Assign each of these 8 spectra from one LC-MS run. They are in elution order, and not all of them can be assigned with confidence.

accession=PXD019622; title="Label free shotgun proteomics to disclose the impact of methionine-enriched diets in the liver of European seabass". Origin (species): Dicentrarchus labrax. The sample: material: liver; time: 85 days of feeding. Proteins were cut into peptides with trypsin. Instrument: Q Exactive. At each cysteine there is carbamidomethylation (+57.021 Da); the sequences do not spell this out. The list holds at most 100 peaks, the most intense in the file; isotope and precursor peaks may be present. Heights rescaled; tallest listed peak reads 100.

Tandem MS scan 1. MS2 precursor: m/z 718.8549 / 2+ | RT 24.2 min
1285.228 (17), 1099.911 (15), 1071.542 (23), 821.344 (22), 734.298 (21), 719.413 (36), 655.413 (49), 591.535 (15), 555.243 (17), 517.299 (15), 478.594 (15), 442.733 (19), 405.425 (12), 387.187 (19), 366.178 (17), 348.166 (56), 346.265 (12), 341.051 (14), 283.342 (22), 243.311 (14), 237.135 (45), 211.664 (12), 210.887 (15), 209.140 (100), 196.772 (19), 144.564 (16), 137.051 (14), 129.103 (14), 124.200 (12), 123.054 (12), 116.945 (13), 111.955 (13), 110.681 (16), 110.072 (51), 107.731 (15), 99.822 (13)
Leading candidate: HVEPDNEVIQEK 90%
Chemical formula: C61H97N17O23 | Source protein: Hydroxyacylglutathione hydrolase, mitochondrial (LOC127356171, A0A8C4EV95) | Protein's organism: Dicentrarchus labrax
Annotated peaks:
110.072 → immonium H
129.103 → y1-H2O
209.140 → a2
237.135 → b2
348.166 → b3-H2O
366.178 → b3
387.187 → y3-NH3
517.299 → y4
555.243 → PDNEV internal
821.344 → b7
1071.542 → y9

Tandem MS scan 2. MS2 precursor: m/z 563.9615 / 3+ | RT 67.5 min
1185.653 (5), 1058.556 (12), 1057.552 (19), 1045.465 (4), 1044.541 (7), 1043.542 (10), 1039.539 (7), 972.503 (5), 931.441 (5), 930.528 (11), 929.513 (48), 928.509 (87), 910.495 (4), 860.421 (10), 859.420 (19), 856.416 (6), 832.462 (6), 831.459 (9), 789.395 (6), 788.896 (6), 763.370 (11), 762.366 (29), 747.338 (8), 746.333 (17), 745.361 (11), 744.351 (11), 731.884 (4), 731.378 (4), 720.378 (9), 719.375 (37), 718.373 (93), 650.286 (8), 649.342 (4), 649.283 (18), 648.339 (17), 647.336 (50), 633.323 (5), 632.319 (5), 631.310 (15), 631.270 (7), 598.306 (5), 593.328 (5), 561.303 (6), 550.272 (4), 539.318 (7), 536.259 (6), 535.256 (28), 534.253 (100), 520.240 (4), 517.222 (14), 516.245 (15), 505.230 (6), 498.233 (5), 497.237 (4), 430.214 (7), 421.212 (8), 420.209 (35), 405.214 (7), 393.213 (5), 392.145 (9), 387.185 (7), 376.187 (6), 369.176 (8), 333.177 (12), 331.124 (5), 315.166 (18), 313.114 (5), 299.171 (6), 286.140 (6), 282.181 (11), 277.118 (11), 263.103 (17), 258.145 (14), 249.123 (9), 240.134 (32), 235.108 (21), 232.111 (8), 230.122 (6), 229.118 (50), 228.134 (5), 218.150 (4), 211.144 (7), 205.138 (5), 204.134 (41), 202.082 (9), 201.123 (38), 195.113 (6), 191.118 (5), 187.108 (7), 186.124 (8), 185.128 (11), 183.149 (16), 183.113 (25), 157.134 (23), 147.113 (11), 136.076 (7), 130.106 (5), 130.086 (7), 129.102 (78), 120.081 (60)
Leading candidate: IDFEKEPIAINSEGK 99%
Chemical formula: C75H120N18O26
Annotated peaks:
120.081 → immonium F
129.102 → y1-H2O
130.086 → y1-NH3
130.106 → y1-H2O M+1
147.113 → y1
157.134 → IA-CO internal
183.149 → PI-CO internal
185.128 → IA internal
186.124 → y2-H2O
187.108 → y2-NH3
201.123 → a2
202.082 → NS internal
204.134 → y2
205.138 → y2 M+1
211.144 → PI internal
228.134 → IN internal
229.118 → b2
230.122 → b2 M+1
235.108 → DF-CO internal
240.134 → EK-H2O internal
249.123 → FE-CO internal
258.145 → EK internal
263.103 → DF internal
277.118 → FE internal
282.181 → PIA internal
299.171 → AIN internal
313.114 → NSE-H2O internal
315.166 → y3-H2O
331.124 → NSE internal
333.177 → y3
369.176 → EKE-H2O internal
376.187 → b3
387.185 → EKE internal
392.145 → DFE internal
405.214 → FEK internal
420.209 → y4
421.212 → y4 M+1
430.214 → b7++
505.230 → b4
516.245 → y5-H2O
517.222 → y5-NH3
520.240 → DFEK internal
534.253 → y5
535.256 → y5 M+1
536.259 → y5 M+2
593.328 → y11++
633.323 → b5
647.336 → y6
648.339 → y6 M+1
649.342 → y6 M+2
718.373 → y7
719.375 → y7 M+1
720.378 → y7 M+2
731.378 → y13++
731.884 → y13++ M+1
744.351 → b6-H2O
745.361 → b6-H2O M+1
762.366 → b6
763.370 → b6 M+1
788.896 → y14++
789.395 → y14++ M+1
831.459 → y8
832.462 → y8 M+1
859.420 → b7
860.421 → b7 M+1
910.495 → y9-H2O
928.509 → y9
929.513 → y9 M+1
972.503 → b8
1039.539 → y10-H2O
1043.542 → b9
1044.541 → b9 M+1
1057.552 → y10
1058.556 → y10 M+1
1185.653 → y11

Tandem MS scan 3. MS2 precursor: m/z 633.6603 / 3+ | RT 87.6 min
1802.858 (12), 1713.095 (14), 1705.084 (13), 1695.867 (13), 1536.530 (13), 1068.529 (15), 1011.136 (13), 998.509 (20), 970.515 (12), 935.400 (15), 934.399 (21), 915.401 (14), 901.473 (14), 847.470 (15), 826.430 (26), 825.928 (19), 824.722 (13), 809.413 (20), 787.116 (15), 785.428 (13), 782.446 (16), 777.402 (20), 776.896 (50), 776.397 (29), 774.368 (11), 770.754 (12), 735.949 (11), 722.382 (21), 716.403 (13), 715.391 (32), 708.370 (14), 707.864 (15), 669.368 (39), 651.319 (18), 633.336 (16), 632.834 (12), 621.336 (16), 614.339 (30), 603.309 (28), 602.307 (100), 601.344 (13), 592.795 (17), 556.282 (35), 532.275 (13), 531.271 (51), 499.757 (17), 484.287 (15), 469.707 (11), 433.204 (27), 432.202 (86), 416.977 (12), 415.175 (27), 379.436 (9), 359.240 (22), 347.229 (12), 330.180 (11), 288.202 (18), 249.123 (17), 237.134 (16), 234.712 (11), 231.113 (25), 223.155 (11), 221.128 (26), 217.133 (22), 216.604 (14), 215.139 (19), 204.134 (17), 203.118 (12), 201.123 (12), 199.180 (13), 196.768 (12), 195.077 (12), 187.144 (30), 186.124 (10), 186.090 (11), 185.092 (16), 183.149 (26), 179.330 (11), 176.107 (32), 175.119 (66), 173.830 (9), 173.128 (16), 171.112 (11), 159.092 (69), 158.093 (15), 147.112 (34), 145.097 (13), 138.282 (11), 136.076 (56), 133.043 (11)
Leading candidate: FTVHIRDEWLAVPCR 99%
Chemical formula: C86H131N25O22S | Source protein: Histidine ammonia-lyase (hal, A0A8C4IDN4) | Protein's organism: Dicentrarchus labrax
Annotated peaks:
133.043 → immonium C(cam)
158.093 → y1-NH3
159.092 → immonium W
175.119 → y1
216.604 → y3++
221.128 → a2
231.113 → b2-H2O
249.123 → b2
330.180 → b3-H2O
415.175 → y3-NH3
432.202 → y3
433.204 → y3 M+1
499.757 → b8++
531.271 → y4
532.275 → y4 M+1
592.795 → b9++
602.307 → y5
603.309 → y5 M+1
651.319 → y10++
707.864 → y11++
708.370 → y11++ M+1
715.391 → y6
776.397 → y12++
776.896 → y12++ M+1
777.402 → y12++ M+2
825.928 → y13++
826.430 → y13++ M+1
901.473 → y7
970.515 → a8
998.509 → b8

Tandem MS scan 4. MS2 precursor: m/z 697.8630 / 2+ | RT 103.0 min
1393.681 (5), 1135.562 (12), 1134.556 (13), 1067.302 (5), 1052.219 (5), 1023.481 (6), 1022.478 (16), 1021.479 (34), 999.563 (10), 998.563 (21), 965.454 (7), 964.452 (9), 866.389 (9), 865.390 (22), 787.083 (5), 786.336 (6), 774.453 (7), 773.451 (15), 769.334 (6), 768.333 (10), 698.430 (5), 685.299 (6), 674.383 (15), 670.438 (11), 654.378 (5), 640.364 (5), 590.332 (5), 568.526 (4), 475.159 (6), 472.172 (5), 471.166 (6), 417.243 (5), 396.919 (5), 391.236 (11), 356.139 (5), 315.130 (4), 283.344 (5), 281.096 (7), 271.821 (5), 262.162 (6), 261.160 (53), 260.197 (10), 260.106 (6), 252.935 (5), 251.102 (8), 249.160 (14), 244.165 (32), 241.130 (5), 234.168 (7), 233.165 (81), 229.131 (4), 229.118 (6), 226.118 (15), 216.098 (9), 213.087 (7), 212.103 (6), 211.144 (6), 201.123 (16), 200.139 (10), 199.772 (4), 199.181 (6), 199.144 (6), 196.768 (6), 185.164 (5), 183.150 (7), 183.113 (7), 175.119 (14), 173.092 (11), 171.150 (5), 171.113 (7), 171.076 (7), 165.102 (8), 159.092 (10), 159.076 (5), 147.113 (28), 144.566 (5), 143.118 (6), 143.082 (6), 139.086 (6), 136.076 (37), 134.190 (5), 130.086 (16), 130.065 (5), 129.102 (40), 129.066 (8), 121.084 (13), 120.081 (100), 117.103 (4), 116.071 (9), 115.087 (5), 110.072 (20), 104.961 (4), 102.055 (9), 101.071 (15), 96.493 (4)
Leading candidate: FLIGVCDQAMLK 99%
Chemical formula: C62H103N15O17S2 | Source protein: Bifunctional coenzyme A synthase (COASY, E6ZHF6) | Protein's organism: Dicentrarchus labrax
Annotated peaks:
101.071 → immonium Q
120.081 → immonium F
121.084 → immonium F M+1
129.102 → y1-H2O
130.086 → y1-NH3
147.113 → y1
233.165 → a2
234.168 → a2 M+1
260.197 → y2
261.160 → b2
262.162 → b2 M+1
315.130 → DQA internal
391.236 → y3
475.159 → CDQA internal
590.332 → y5
865.390 → y7
866.389 → y7 M+1
964.452 → y8
965.454 → y8 M+1
1021.479 → y9
1022.478 → y9 M+1
1023.481 → y9 M+2
1134.556 → y10
1135.562 → y10 M+1
Looks chimeric with: SHMDITTPPLPQVSAEVLR, charge 3, m/z 697.70; its peaks: y1 175.119, b3 356.139, b4 471.166, y6 674.383, b6 685.299, y7 773.451, y9 998.563

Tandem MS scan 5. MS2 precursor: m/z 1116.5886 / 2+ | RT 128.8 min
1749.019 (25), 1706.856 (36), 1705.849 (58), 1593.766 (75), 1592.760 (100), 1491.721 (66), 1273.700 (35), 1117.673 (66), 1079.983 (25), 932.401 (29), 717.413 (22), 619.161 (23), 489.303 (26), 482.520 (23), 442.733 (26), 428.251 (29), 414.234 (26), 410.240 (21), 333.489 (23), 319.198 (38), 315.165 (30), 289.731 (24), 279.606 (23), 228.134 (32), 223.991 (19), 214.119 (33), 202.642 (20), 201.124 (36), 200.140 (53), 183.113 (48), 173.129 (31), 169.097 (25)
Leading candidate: VTVNILTSDQTEDVLDAVATK 90%
Chemical formula: C95H162N24O37 | Source protein: Sorting nexin-17 (snx17, A0A8C4EUJ5) | Protein's organism: Dicentrarchus labrax
Annotated peaks:
173.129 → a2
183.113 → b2-H2O
200.140 → NI-CO internal
201.124 → b2
214.119 → VN internal
228.134 → NI internal
315.165 → TVN internal
319.198 → y3
414.234 → b4
428.251 → TVNI internal
489.303 → y5
717.413 → y7
1491.721 → y14
1592.760 → y15
1593.766 → y15 M+1
1705.849 → y16
1706.856 → y16 M+1

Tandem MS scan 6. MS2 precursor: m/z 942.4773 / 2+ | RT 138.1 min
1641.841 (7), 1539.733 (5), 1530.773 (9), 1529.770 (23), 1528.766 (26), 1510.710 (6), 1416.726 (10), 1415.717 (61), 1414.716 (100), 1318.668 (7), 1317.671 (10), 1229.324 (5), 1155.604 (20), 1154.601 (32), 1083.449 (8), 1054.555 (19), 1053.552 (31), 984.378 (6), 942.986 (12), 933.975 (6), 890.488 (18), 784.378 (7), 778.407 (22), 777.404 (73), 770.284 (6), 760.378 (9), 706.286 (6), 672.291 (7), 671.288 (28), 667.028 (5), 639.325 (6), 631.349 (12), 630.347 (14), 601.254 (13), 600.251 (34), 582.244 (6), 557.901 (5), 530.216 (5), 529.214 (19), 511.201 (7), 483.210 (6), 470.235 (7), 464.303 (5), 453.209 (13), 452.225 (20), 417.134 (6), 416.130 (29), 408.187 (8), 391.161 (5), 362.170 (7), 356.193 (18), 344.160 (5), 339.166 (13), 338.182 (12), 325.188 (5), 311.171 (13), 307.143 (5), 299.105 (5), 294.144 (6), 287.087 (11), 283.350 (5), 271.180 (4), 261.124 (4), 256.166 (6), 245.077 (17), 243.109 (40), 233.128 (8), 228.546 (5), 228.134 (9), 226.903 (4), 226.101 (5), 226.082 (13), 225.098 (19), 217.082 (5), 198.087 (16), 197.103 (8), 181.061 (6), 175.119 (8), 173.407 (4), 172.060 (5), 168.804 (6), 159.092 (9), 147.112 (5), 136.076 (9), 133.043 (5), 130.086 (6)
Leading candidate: QNINPYTYLPFGFGPR 99%
Chemical formula: C90H126N22O23 | Source protein: unspecific monooxygenase (LOC127355583, A0A8C4GZF9) | Protein's organism: Dicentrarchus labrax
Annotated peaks:
136.076 → immonium Y
175.119 → y1
225.098 → b2-H2O
226.082 → b2-NH3
226.101 → b2-H2O M+1
228.134 → NI internal
233.128 → PY-CO internal
243.109 → b2
261.124 → PY internal
325.188 → INP internal
338.182 → b3-H2O
339.166 → b3-NH3
344.160 → PYT-H2O internal
356.193 → b3
362.170 → PYT internal
452.225 → b4-H2O
453.209 → b4-NH3
470.235 → b4
760.378 → y7-NH3
777.404 → y7
778.407 → y7 M+1
890.488 → y8
1053.552 → y9
1054.555 → y9 M+1
1154.601 → y10
1155.604 → y10 M+1
1317.671 → y11
1318.668 → y11 M+1
1414.716 → y12
1415.717 → y12 M+1
1416.726 → y12 M+2
1528.766 → y13
1529.770 → y13 M+1
1530.773 → y13 M+2
1641.841 → y14

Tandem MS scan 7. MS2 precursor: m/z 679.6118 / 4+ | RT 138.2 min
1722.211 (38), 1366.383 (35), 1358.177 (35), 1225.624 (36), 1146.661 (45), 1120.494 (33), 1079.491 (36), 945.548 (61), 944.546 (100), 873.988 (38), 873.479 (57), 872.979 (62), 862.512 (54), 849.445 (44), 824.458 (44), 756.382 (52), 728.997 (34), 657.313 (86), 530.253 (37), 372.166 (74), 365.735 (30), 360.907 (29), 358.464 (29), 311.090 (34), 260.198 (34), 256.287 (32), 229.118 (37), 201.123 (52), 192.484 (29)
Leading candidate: YAHWVVSQPPDSYLKPLMTELLK 90%
Chemical formula: C128H195N29O34S
Annotated peaks:
260.198 → y2
372.166 → b3
657.313 → b5
756.382 → b6
824.458 → y14++
872.979 → y15++
873.479 → y15++ M+1
873.988 → y15++ M+2
944.546 → y8
945.548 → y8 M+1

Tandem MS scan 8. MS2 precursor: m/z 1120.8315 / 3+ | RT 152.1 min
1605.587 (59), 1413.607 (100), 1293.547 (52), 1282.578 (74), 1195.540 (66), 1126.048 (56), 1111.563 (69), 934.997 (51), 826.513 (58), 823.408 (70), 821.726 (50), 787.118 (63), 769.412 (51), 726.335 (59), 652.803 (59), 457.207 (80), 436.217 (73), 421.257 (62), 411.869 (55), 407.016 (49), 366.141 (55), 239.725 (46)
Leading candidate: AAEGDEFVVLACDGIWDVMSNEELCEFVR 60%
Annotated peaks:
421.257 → y3
823.408 → y6
1195.540 → y9
1282.578 → y10
1413.607 → y11